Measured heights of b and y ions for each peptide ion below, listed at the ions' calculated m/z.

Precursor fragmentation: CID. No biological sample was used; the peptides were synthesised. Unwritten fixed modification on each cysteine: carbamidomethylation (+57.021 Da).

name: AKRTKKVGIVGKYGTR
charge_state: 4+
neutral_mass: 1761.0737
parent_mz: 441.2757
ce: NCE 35
peakList:
  633.922: 100  # b(12)++
  525.309: 99  # y(10)++
  496.251: 94  # y(4)+
  475.775: 71  # y(9)++
  357.243: 64  # b(6)++
  333.188: 58  # y(3)+
  477.305: 52  # b(13)+++
  541.364: 52  # b(10)++
  569.875: 51  # b(11)++
  406.777: 37  # b(7)++
  585.383: 34  # b(5)+
  393.240: 29  # y(11)+++
  491.830: 29  # b(9)++
  521.654: 27  # y(14)+++
  248.629: 25  # y(4)++
  390.722: 19  # y(7)++
  681.368: 18  # y(6)+
  293.195: 17  # b(5)++
  589.356: 15  # y(11)++
  341.188: 11  # y(6)++
  175.119: 7  # y(1)+
  276.167: 6  # y(2)+
  447.264: 6  # y(8)++
  564.353: 6  # y(15)+++
  780.436: 6  # y(7)+
  312.677: 5  # y(5)++
  624.346: 5  # y(5)+
  713.478: 5  # b(6)+
  356.240: 4  # b(3)+
  529.995: 4  # b(15)+++
  361.245: 3  # b(10)+++
  457.288: 3  # b(4)+
  469.621: 3  # y(13)+++
  200.139: 2  # b(2)+
  271.520: 2  # b(7)+++
  298.512: 2  # y(8)+++
  328.222: 2  # b(9)+++
  350.542: 2  # y(10)+++
  812.547: 2  # b(7)+
  317.519: 1  # y(9)+++
  653.404: 1  # y(12)++
  781.978: 1  # y(14)++
  869.568: 1  # b(8)+
  982.652: 1  # b(9)+

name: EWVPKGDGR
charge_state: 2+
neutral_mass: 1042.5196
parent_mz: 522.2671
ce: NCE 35
peakList:
  629.337: 100  # y(6)+
  232.140: 39  # y(2)+
  812.394: 37  # b(7)+
  316.129: 22  # b(2)+
  315.172: 19  # y(6)++
  457.746: 14  # y(8)++
  869.415: 13  # b(8)+
  728.405: 11  # y(7)+
  364.706: 9  # y(7)++
  415.198: 8  # b(3)+
  404.189: 7  # y(4)+
  175.119: 5  # y(1)+
  532.284: 2  # y(5)+
  266.646: 1  # y(5)++
  697.367: 1  # b(6)+

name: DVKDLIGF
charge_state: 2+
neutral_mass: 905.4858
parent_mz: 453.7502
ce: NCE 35
peakList:
  741.414: 100  # b(7)+
  684.393: 98  # b(6)+
  223.108: 78  # y(2)+
  166.086: 70  # y(1)+
  371.211: 54  # b(7)++
  692.398: 40  # y(6)+
  571.309: 16  # b(5)+
  215.103: 15  # b(2)+
  336.192: 13  # y(3)+
  564.303: 11  # y(5)+
  396.237: 8  # y(7)++
  343.198: 7  # b(3)+
  229.616: 3  # b(4)++

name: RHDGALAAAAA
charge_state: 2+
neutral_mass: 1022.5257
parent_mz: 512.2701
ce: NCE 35
peakList:
  467.746: 100  # b(10)++
  432.228: 70  # b(9)++
  396.709: 32  # b(8)++
  434.220: 10  # y(10)++
  792.411: 7  # b(8)+
  863.448: 6  # b(9)+
  721.374: 5  # b(7)+
  361.191: 4  # b(7)++
  650.337: 3  # b(6)+
  161.092: 2  # y(2)+
  374.203: 2  # y(5)+
  232.129: 1  # y(3)+
  409.194: 1  # b(3)+
  537.253: 1  # b(5)+

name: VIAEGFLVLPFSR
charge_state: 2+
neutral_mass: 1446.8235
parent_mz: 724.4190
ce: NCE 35
peakList:
  506.272: 100  # y(4)+
  619.356: 70  # y(5)+
  942.566: 58  # b(9)+
  829.482: 47  # b(8)+
  831.509: 26  # y(7)+
  617.329: 16  # b(6)+
  718.425: 16  # y(6)+
  1035.599: 13  # y(9)+
  618.343: 12  # y(11)++
  978.577: 8  # y(8)+
  1235.678: 8  # y(11)+
  730.413: 6  # b(7)+
  1164.641: 5  # y(10)+
  413.239: 3  # b(4)+
  489.792: 2  # y(8)++
  518.303: 2  # y(9)++
  284.197: 1  # b(3)+
  470.261: 1  # b(5)+
  582.824: 1  # y(10)++
  674.885: 1  # y(12)++

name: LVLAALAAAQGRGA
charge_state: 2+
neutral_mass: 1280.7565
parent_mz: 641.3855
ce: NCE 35
peakList:
  568.351: 100  # b(12)++
  559.295: 17  # y(6)+
  794.513: 17  # b(9)+
  723.476: 15  # b(8)+
  360.199: 14  # y(4)+
  922.572: 11  # b(10)+
  488.258: 10  # y(5)+
  596.862: 10  # b(13)++
  701.369: 10  # y(8)+
  581.402: 9  # b(6)+
  652.439: 9  # b(7)+
  630.332: 7  # y(7)+
  979.594: 6  # b(11)+
  814.453: 5  # y(9)+
  468.318: 4  # b(5)+
  303.178: 3  # y(3)+
  885.490: 3  # y(10)+
  397.281: 2  # b(4)+
  535.309: 2  # y(12)++
  1069.611: 2  # y(12)+
  1135.695: 2  # b(12)+
  326.244: 1  # b(3)+
  584.844: 1  # y(13)++
  956.527: 1  # y(11)+

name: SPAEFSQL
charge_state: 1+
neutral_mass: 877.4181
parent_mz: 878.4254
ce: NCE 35
peakList:
  747.331: 100  # b(7)+
  532.240: 60  # b(5)+
  619.272: 30  # b(6)+
  385.172: 20  # b(4)+
  494.261: 13  # y(4)+
  694.341: 11  # y(6)+
  623.304: 9  # y(5)+
  791.393: 4  # y(7)+
  347.193: 3  # y(3)+
  256.129: 2  # b(3)+
  260.160: 1  # y(2)+

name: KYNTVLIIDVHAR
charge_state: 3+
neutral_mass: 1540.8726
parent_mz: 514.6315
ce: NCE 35
peakList:
  707.396: 100  # y(12)++
  597.310: 99  # y(5)+
  710.394: 75  # y(6)+
  719.409: 69  # b(6)+
  832.493: 66  # b(7)+
  355.701: 59  # y(6)++
  383.215: 50  # y(3)+
  482.283: 41  # y(4)+
  241.645: 34  # y(4)++
  606.325: 29  # b(5)+
  412.243: 25  # y(7)++
  625.864: 23  # y(11)++
  823.478: 20  # y(7)+
  299.159: 18  # y(5)++
  246.156: 17  # y(2)+
  468.785: 16  # y(8)++
  416.750: 15  # b(7)++
  648.869: 14  # b(11)++
  1060.604: 14  # b(9)+
  684.388: 13  # b(12)++
  507.256: 12  # b(4)+
  192.111: 8  # y(3)++
  473.292: 8  # b(8)++
  936.562: 8  # y(8)+
  175.119: 7  # y(1)+
  360.208: 6  # b(6)++
  580.340: 6  # b(10)++
  945.577: 6  # b(8)+
  568.843: 5  # y(10)++
  292.166: 4  # b(2)+
  303.666: 3  # b(5)++
  406.208: 3  # b(3)+
  530.805: 3  # b(9)++
  254.132: 2  # b(4)++
  518.319: 1  # y(9)++
  1159.672: 1  # b(10)+

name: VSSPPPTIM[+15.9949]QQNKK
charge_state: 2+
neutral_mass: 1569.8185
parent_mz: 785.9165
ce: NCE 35
peakList:
  649.350: 100  # y(11)++
  692.866: 25  # y(12)++
  600.824: 11  # y(10)++
  1200.641: 10  # y(10)+
  1103.588: 5  # y(9)+
  736.382: 3  # y(13)++
  552.298: 2  # y(9)++
  712.864: 2  # b(13)++
  1297.693: 2  # y(11)+
  792.403: 1  # y(6)+
  905.487: 1  # y(7)+

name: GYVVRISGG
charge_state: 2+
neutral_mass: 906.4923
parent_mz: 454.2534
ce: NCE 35
peakList:
  588.346: 100  # y(6)+
  687.415: 84  # y(7)+
  221.092: 47  # b(2)+
  775.446: 45  # b(7)+
  344.211: 43  # y(7)++
  688.414: 43  # b(6)+
  320.160: 42  # b(3)+
  489.278: 38  # y(5)+
  575.330: 21  # b(5)+
  388.227: 18  # b(7)++
  419.229: 16  # b(4)+
  416.737: 13  # b(8)++
  220.093: 10  # y(3)+
  333.177: 10  # y(4)+
  133.061: 6  # y(2)+
  425.743: 4  # y(8)++

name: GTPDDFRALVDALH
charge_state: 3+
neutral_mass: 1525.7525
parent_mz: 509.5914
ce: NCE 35
peakList:
  684.849: 100  # y(12)++
  521.296: 18  # y(9)++
  686.349: 15  # b(13)++
  487.241: 5  # b(9)++
  554.293: 3  # y(5)+

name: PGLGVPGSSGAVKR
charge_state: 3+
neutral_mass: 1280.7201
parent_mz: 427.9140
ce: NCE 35
peakList:
  592.841: 100  # y(13)++
  564.330: 82  # y(12)++
  507.788: 67  # y(11)++
  155.081: 34  # b(2)+
  530.341: 29  # y(5)+
  858.479: 27  # y(9)+
  268.166: 26  # b(3)+
  325.187: 21  # b(4)+
  479.277: 19  # y(10)++
  309.190: 18  # y(6)++
  617.373: 18  # y(6)+
  761.426: 17  # y(8)+
  402.282: 16  # y(3)+
  352.706: 14  # y(7)++
  704.405: 12  # y(7)+
  473.319: 11  # y(4)+
  175.119: 10  # y(1)+
  265.674: 10  # y(5)++
  201.645: 8  # y(3)++
  303.214: 8  # y(2)+
  381.217: 8  # y(8)++
  578.330: 8  # b(7)+
  237.163: 3  # y(4)++
  665.362: 3  # b(8)+
  809.415: 3  # b(10)+
  521.308: 2  # b(6)+
  880.452: 2  # b(11)+
  554.311: 1  # b(13)++
  752.394: 1  # b(9)+
  979.521: 1  # b(12)+

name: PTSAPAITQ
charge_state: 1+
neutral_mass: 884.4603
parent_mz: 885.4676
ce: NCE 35
peakList:
  529.298: 100  # y(5)+
  638.351: 71  # b(7)+
  739.398: 54  # b(8)+
  525.267: 14  # b(6)+
  600.335: 12  # y(6)+
  687.367: 6  # y(7)+
  357.177: 4  # b(4)+
  361.208: 3  # y(3)+
  454.230: 3  # b(5)+